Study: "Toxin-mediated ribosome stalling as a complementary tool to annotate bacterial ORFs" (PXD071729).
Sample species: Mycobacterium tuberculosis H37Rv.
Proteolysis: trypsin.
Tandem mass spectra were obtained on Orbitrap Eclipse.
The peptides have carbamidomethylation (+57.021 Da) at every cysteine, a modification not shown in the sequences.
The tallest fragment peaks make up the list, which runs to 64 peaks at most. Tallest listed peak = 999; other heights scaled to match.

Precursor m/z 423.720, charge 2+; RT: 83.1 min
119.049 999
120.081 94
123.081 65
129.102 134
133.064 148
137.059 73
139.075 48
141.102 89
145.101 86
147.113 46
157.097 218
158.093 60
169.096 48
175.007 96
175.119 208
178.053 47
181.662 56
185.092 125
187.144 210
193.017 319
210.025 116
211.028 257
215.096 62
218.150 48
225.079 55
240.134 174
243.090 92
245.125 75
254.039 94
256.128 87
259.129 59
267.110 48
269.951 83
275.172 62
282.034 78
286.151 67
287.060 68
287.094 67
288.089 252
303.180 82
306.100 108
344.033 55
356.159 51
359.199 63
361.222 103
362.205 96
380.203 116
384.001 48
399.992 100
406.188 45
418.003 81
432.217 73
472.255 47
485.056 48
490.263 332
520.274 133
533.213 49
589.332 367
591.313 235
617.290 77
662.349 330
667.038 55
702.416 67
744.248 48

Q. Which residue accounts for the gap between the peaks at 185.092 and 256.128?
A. The residue mass of alanine (A) is 71.037, which matches the gap of 71.036.

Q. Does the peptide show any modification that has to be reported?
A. Negative.

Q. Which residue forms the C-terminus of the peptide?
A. It is lysine (K).

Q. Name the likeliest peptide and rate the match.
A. SPAASASGAK
Certainty: very high, 99%

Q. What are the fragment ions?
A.
* 147.113 = y1 +K
* 218.150 = y2 +A
* 275.172 = y3 +G
* 362.205 = y4 +S
* 520.274 = y6 +SA
* 591.313 = y7 +A
* 662.349 = y8 +A
* 380.203 = y9^2 +P
* 185.092 = b2 +SP
* 256.128 = b3 +A
* 129.102 = y1-18
* 157.097 = a2